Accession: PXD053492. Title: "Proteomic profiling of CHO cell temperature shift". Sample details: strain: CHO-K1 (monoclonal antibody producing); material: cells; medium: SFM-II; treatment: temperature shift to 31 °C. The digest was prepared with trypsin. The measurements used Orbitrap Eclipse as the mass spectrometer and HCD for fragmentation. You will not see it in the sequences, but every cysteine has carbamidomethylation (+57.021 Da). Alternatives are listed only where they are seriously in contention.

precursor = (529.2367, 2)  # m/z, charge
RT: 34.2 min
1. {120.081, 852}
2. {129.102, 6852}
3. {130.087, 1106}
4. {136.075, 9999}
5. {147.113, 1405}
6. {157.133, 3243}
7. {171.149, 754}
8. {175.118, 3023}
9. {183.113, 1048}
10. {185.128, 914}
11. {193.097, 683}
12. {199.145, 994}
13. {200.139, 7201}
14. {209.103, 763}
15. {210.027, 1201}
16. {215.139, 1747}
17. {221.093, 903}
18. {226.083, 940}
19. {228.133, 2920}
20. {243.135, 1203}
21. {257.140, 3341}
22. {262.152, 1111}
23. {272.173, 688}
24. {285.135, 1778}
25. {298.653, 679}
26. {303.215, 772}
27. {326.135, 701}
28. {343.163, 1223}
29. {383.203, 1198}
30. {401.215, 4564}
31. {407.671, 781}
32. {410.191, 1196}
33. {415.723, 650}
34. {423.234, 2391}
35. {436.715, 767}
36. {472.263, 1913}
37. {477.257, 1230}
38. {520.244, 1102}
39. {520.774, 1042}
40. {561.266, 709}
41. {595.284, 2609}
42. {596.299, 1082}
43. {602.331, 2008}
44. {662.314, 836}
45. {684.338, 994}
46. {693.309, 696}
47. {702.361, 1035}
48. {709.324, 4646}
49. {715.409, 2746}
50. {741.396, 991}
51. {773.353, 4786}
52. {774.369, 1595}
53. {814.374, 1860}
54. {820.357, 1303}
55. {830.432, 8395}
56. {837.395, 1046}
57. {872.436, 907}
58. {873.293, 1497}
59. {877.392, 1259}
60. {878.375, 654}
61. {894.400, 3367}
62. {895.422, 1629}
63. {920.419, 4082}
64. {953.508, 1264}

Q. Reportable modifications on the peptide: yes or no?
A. Nope.

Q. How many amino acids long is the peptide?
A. It contains 9 residues.

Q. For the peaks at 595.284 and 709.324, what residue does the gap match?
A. For a gap of 114.040, the match is asparagine (N), with residue mass 114.043.

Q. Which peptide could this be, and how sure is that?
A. YGQNGDFTR
Reliability: 0.99
Not ruled out: none close

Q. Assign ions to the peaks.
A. 120.081 immonium F; 136.075 immonium Y; 175.118 y1; 193.097 a2; 221.093 b2; 410.191 y7-H2O^2; 423.234 y3; 520.244 y4-H2O; 595.284 y5; 709.324 y6; 820.357 y7-NH3; 894.400 y8